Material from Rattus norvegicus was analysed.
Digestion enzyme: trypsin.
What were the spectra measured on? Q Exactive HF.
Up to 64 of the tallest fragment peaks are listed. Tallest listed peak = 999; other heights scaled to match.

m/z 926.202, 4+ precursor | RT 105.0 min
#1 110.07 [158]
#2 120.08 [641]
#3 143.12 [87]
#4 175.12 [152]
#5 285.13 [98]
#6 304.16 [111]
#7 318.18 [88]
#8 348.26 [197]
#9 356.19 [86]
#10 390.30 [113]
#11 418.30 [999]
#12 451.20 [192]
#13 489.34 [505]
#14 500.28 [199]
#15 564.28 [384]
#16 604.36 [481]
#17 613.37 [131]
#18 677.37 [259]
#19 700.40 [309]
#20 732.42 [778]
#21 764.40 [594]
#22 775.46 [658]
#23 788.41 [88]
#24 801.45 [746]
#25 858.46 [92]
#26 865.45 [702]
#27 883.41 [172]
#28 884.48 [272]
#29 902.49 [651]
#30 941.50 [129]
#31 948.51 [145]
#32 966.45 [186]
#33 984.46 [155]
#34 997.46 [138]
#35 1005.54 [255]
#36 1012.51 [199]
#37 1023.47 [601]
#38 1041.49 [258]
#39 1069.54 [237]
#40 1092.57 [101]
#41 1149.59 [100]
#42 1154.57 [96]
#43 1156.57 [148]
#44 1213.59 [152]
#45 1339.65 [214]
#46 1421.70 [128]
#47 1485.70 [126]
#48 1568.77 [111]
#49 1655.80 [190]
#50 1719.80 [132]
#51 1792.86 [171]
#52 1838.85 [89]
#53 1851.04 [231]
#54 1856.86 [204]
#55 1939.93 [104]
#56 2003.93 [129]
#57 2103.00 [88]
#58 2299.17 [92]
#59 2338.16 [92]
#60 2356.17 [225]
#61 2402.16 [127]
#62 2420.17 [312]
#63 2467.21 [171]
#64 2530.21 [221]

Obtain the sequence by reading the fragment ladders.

The neutral mass of the precursor (m/z 926.202, 4+) is 3700.779 Da.

Starting from water plus a proton (19.018), the y series reads from the C-terminus:
y1 175.12: +156.10 = R
y2 304.16: +129.04 = E
y3 451.20: +147.04 = M(+15.99)
y4 564.28: +113.08 = L/I
y5 677.37: +113.09 = L/I
y6 764.40: +87.03 = S
y7 865.45: +101.05 = T
y8 1012.51: +147.06 = F
y9 1069.54: +57.03 = G
y10 1156.57: +87.03 = S
y11 1213.59: +57.02 = G
y(n) 1485.70: +272.11 = residues left unassigned
y(n) 1719.80: +234.10 = a gap, perhaps A + Y, or F + S, or H + P
y(n) 1856.86: +137.06 = H
y(n) 2003.93: +147.07 = F
y(n) 2103.00: +99.07 = V
y(n) 2420.17: +317.17 = residues left unassigned
Last y ion to whole peptide (MH+): 1281.62 = residues left unassigned

b fragments, read from the N-terminus, starting with one proton (1.007):
b1 418.30: +417.29 = L/I with the terminal +304.21
b2 489.34: +71.04 = A
b3 604.36: +115.02 = D
b4 732.42: +128.06 = Q
b5 883.41: +150.99 = C(+47.98)
b6 984.46: +101.05 = T
b7 1041.49: +57.03 = G
b8 1154.57: +113.08 = L/I
b10 1339.65: +185.08 = a gap, perhaps A + N, or G + Q

From b 1154.57, y 2420.17 and the neutral mass: 128.05 = Q
From b 1339.65, y 2420.17 and the neutral mass: 57.03 = G
From b 1339.65, y 2103.00 and the neutral mass: 260.14 = a gap, perhaps F + L/I

These singly charged ions give only part of the sequence: (tmtpro)-LADQC(triox)TGLQG<260.14>VFH<234.10><272.11>GSGFTSLLM(ox)ER. I and L are not distinguished.

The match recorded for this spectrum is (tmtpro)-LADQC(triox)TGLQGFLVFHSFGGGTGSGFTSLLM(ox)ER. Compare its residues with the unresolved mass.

260.14 = FL (calculated 260.152)
234.10 = SF (calculated 234.100)
272.11 = GGGT (calculated 272.112)
Peptide mass: 3700.783 Da (calculated).

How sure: high
Fragment matches:
175.12 y1
304.16 y2
451.20 y3
564.28 y4
677.37 y5
764.40 y6
865.45 y7
1012.51 y8
1069.54 y9
1156.57 y10
1213.59 y11
1485.70 y15
1719.80 y17
1856.86 y18
2003.93 y19
2103.00 y20
2420.17 y23
418.30 b1
489.34 b2
604.36 b3
732.42 b4
883.41 b5
984.46 b6
1041.49 b7
1154.57 b8
1339.65 b10
500.28 y4-CH4SO
613.37 y5-CH4SO
700.40 y6-CH4SO
801.45 y7-CH4SO
948.51 y8-CH4SO
1005.54 y9-CH4SO
1092.57 y10-CH4SO
1149.59 y11-CH4SO
1421.70 y15-CH4SO
1568.77 y16-CH4SO
1655.80 y17-CH4SO
1792.86 y18-CH4SO
1838.85 y18-H2O
1939.93 y19-CH4SO
2299.17 y22-CH4SO
2356.17 y23-CH4SO
2402.16 y23-H2O
2530.21 y24-H2O
966.45 b6-H2O
1023.47 b7-H2O
390.30 a1
285.13 int(FH)
318.18 int(GFL)
356.19 int(GLQG)
110.07 Imm-H
120.08 Imm-F